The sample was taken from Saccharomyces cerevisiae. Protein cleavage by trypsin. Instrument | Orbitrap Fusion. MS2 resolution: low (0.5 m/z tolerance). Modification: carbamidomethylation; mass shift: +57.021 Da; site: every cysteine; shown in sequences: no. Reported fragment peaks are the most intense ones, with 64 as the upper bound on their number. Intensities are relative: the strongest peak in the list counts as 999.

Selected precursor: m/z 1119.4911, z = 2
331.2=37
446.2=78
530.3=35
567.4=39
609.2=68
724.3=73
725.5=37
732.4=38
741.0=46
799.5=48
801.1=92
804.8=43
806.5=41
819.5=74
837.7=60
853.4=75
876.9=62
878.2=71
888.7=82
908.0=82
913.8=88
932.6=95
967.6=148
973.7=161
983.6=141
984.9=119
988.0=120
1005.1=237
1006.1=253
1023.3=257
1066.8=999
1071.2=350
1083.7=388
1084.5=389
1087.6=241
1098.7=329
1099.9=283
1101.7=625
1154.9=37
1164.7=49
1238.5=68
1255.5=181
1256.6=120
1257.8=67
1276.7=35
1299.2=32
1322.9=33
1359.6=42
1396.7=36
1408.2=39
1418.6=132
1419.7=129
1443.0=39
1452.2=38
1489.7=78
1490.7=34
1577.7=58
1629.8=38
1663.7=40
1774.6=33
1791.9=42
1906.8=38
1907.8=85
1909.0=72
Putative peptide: IIEAFSSAYCENQDYDPSK isolated at M+1, probability 85%; alternatively none of these, probability 15%
Mods: only the fixed ones
Theoretical neutral mass: 2235.9630 Da
Matched intensity: 20%
Bonds covered: 9 of 18
Taxon: Saccharomyces cerevisiae
Precursor neutral mass: 2236.968 Da (M+1 peak)
Residues whose order the peaks leave open: E3-F5, C10-Q13, P17-K19
Explained peaks:
331.2=37 = y3
446.2=78 = y4
530.3=35 = ?
567.4=39 = ?
609.2=68 = y5
724.3=73 = y6
725.5=37 = y6 13C
732.4=38 = ?
741.0=46 = ?
799.5=48 = ?
801.1=92 = ?
804.8=43 = ?
806.5=41 = ?
819.5=74 = b8
837.7=60 = ?
853.4=75 = ?
876.9=62 = ?
878.2=71 = ?
888.7=82 = ?
908.0=82 = ?
913.8=88 = ?
932.6=95 = y16-H2O++
967.6=148 = ?
973.7=161 = ?
983.6=141 = ?
984.9=119 = ?
988.0=120 = ?
1005.1=237 = ?
1006.1=253 = y17++
1023.3=257 = ?
1066.8=999 = ?
1071.2=350 = ?
1083.7=388 = ?
1084.5=389 = ?
1087.6=241 = ?
1098.7=329 = ?
1099.9=283 = ?
1101.7=625 = ?
1154.9=37 = ?
1164.7=49 = ?
1238.5=68 = y10-NH3
1255.5=181 = y10
1256.6=120 = y10 13C
1257.8=67 = ?
1276.7=35 = ?
1299.2=32 = ?
1322.9=33 = ?
1359.6=42 = ?
1396.7=36 = ?
1408.2=39 = ?
1418.6=132 = y11
1419.7=129 = y11 13C
1443.0=39 = ?
1452.2=38 = ?
1489.7=78 = y12
1490.7=34 = y12 13C
1577.7=58 = ?
1629.8=38 = ?
1663.7=40 = y14
1774.6=33 = b15-NH3
1791.9=42 = b15
1906.8=38 = b16
1907.8=85 = ?
1909.0=72 = ?